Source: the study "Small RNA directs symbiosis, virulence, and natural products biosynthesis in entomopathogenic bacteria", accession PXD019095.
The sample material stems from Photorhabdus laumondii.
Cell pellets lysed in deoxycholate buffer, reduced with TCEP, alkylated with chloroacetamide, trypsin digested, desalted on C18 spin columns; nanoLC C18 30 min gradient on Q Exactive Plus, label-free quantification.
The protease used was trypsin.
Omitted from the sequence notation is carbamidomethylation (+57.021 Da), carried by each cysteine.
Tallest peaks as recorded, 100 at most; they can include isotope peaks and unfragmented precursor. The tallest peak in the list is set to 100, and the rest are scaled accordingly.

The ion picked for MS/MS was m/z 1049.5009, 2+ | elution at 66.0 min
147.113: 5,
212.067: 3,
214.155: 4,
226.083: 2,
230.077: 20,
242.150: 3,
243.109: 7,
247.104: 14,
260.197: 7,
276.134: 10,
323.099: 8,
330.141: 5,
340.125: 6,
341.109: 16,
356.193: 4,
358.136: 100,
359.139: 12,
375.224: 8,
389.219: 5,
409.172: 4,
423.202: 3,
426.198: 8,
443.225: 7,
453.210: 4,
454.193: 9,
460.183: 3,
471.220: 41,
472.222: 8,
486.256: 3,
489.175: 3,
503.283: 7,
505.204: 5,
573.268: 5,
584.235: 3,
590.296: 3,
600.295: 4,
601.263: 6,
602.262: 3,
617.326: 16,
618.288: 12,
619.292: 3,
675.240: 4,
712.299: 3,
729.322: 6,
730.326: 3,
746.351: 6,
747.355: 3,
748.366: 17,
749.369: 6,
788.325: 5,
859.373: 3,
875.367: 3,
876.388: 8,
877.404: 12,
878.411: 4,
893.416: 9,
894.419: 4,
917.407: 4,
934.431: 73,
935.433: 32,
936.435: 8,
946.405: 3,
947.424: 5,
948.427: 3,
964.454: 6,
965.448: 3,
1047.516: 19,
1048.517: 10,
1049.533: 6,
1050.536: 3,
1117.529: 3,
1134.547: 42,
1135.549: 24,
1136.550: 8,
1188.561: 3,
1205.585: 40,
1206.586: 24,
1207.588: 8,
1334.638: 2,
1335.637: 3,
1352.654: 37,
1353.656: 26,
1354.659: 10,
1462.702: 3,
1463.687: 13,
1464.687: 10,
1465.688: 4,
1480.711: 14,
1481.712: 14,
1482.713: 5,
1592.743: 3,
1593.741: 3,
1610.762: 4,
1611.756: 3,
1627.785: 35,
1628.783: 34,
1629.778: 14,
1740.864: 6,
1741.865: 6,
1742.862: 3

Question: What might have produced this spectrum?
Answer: DNQIFQFASIGEMNQDLK
How sure: firm, 99%

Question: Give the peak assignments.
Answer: 147.113 (y1) | 212.067 (b2-H2O) | 214.155 (internal QI-CO) | 230.077 (b2) | 242.150 (internal QI) | 243.109 (internal NQ) | 260.197 (y2) | 276.134 (internal FQ) | 330.141 (a3) | 340.125 (b3-H2O) | 341.109 (b3-NH3) | 356.193 (internal NQI) | 358.136 (b3) | 359.139 (b3 M+1) | 375.224 (y3) | 389.219 (internal QIF) | 423.202 (internal FQF) | 443.225 (a4) | 453.210 (b4-H2O) | 454.193 (b4-NH3) | 471.220 (b4) | 472.222 (b4 M+1) | 486.256 (y4-NH3) | 489.175 (internal MNQD) | 503.283 (y4) | 590.296 (a5) | 601.263 (b5-NH3) | 602.262 (b5-NH3 M+1) | 617.326 (y5) | 618.288 (b5) | 619.292 (b5 M+1) | 729.322 (b6-NH3) | 730.326 (b6-NH3 M+1) | 746.351 (b6) | 747.355 (b6 M+1) | 748.366 (y6) | 749.369 (y6 M+1) | 876.388 (b7-NH3) | 877.404 (y7) | 878.411 (y7 M+1) | 893.416 (b7) | 894.419 (b7 M+1) | 917.407 (y8-NH3) | 934.431 (y8) | 935.433 (y8 M+1) | 936.435 (y8 M+2) | 947.424 (b8-NH3) | 948.427 (b8-NH3 M+1) | 964.454 (b8) | 965.448 (b8 M+1) | 1047.516 (y9) | 1048.517 (y9 M+1) | 1049.533 (y9 M+2) | 1050.536 (y9 M+3) | 1117.529 (y10-NH3) | 1134.547 (y10) | 1135.549 (y10 M+1) | 1136.550 (y10 M+2) | 1188.561 (y11-NH3) | 1205.585 (y11) | 1206.586 (y11 M+1) | 1207.588 (y11 M+2) | 1334.638 (y12-H2O) | 1335.637 (y12-NH3) | 1352.654 (y12) | 1353.656 (y12 M+1) | 1354.659 (y12 M+2) | 1462.702 (y13-H2O) | 1480.711 (y13) | 1481.712 (y13 M+1) | 1482.713 (y13 M+2) | 1610.762 (y14-NH3) | 1611.756 (y14-NH3 M+1) | 1627.785 (y14) | 1628.783 (y14 M+1) | 1629.778 (y14 M+2) | 1740.864 (y15) | 1741.865 (y15 M+1) | 1742.862 (y15 M+2)

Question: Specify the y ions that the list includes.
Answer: y1, y2, y3, y4, y5, y6, y7, y8, y9, y10, y11, y12, y13, y14 and y15.

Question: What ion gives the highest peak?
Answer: The peak at m/z 358.136 comes from b3, that is, the first 3 residues (DNQ), charge 1+.

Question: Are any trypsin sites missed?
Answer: No site was missed.

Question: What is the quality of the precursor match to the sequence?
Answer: Calc. m/z 1049.4991, error +1.7 ppm.